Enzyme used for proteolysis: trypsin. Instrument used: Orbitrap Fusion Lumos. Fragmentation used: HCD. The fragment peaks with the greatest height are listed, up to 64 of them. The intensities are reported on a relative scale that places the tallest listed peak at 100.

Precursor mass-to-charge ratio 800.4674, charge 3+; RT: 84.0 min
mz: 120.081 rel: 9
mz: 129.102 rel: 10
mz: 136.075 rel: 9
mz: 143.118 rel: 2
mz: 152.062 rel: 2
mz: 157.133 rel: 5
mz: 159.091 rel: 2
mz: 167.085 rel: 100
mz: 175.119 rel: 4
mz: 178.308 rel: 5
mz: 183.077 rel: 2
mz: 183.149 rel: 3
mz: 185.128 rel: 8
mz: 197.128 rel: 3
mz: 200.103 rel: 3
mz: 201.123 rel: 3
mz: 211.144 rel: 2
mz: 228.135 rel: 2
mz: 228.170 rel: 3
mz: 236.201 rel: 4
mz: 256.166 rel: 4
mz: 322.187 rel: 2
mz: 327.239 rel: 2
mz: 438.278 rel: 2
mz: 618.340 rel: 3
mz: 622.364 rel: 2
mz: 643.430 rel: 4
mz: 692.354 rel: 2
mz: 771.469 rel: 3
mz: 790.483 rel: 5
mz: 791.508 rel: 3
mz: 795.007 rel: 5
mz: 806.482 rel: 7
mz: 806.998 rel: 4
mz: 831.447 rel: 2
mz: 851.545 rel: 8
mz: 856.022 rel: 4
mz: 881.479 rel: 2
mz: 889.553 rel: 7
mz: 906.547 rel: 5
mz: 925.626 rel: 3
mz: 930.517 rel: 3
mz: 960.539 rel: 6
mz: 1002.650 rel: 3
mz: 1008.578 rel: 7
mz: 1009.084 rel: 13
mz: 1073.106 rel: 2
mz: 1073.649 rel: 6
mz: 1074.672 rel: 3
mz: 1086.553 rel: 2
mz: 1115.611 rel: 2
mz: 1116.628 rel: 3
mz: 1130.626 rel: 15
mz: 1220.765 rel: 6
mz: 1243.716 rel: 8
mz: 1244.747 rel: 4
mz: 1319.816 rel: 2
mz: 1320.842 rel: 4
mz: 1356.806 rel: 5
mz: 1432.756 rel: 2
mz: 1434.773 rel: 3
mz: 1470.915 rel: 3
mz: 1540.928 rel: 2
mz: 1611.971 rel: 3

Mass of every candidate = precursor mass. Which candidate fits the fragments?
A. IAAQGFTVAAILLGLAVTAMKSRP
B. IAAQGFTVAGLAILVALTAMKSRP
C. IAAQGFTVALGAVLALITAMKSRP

A, IAAQGFTVAAILLGLAVTAMKSRP.

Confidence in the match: 99%
Identified fragments: 618.34 = y5, 960.54 = y9, 1130.63 = y11, 1243.72 = y12, 622.36 = y12(2+), 1356.81 = y13, 1540.93 = y15, 1611.97 = y16, 806.48 = y16(2+), 856.02 = y17(2+), 906.55 = y18(2+), 1008.58 = y20(2+), 185.13 = b2, 256.17 = b3, 930.52 = b10, 157.13 = a2, 228.17 = a3, 120.08 = F immonium, 1009.08 = y20(2+) 13C